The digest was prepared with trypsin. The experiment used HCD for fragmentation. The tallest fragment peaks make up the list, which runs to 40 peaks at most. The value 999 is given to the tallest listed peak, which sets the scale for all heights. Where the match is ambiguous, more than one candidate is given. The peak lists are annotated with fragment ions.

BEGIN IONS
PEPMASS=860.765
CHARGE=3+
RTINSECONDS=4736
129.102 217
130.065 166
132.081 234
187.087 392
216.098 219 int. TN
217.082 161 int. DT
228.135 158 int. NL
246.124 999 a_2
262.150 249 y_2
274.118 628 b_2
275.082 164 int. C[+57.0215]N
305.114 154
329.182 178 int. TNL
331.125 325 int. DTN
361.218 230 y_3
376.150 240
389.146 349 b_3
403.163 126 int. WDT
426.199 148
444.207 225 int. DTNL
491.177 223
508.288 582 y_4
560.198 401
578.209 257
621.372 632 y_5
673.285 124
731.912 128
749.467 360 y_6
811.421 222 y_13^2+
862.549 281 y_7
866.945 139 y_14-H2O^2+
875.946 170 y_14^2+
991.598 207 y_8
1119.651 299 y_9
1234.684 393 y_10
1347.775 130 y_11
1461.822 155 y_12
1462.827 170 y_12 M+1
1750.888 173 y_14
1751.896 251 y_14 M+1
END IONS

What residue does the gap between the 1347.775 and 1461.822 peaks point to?
Subtraction gives 114.047, which matches the residue mass of asparagine (N) (114.043).

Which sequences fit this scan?
SWDTNLIEC[+57.0215]NLDQELKLFVSR (high, 99%)

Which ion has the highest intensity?
The signal at m/z 246.124 is annotated a_2: the first 2 residues (SW), charge 1+, minus CO.